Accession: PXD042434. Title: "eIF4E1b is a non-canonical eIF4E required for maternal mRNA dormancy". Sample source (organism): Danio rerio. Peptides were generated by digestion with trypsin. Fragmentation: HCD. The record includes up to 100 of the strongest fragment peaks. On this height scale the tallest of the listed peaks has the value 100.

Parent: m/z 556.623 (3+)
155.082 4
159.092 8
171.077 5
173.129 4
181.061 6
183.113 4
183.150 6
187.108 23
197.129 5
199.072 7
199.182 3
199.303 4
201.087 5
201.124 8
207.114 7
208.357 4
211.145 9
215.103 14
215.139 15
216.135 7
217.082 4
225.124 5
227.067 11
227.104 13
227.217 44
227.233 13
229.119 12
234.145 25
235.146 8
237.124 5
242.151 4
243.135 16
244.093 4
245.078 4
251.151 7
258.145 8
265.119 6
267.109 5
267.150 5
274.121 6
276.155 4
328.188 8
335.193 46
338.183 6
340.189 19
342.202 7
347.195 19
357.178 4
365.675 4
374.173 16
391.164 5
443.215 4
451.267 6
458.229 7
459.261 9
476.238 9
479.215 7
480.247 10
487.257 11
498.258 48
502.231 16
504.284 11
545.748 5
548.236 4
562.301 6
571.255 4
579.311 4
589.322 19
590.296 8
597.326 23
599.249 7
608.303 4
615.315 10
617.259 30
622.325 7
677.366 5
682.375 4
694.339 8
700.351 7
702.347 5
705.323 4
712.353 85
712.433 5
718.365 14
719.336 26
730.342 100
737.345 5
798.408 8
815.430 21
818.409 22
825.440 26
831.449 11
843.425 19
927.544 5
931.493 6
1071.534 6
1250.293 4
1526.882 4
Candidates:
1) LPEFQDLLDVYTSK (prob. 99%)
Mods: none
Calculated mass: 1666.8454 Da
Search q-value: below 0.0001
Precursor neutral mass: 1666.847 Da
Identified fragments:
183.15	a2
187.11	int DV-28
201.12	int DL-28
211.15	b2
215.10	int DV
216.14	y2-18
227.10	int PE
229.12	int DL
234.15	y2
237.12	int YT-28
244.09	int QD
265.12	int YT
328.19	int LDV
335.19	y3
340.19	b3
342.20	int DLL
357.18	int QDL
374.17	int PEF
391.16	int FQD
459.26	a4
479.22	int DVYT
480.25	y4-18
487.26	b4
498.26	y4
502.23	int PEFQ
579.31	y5-18
597.33	y5
615.32	b5
617.26	int PEFQD
694.34	y6-18
702.35	a6
712.35	y6
730.34	b6
815.43	a7
825.44	y7
843.43	b7
1071.53	b9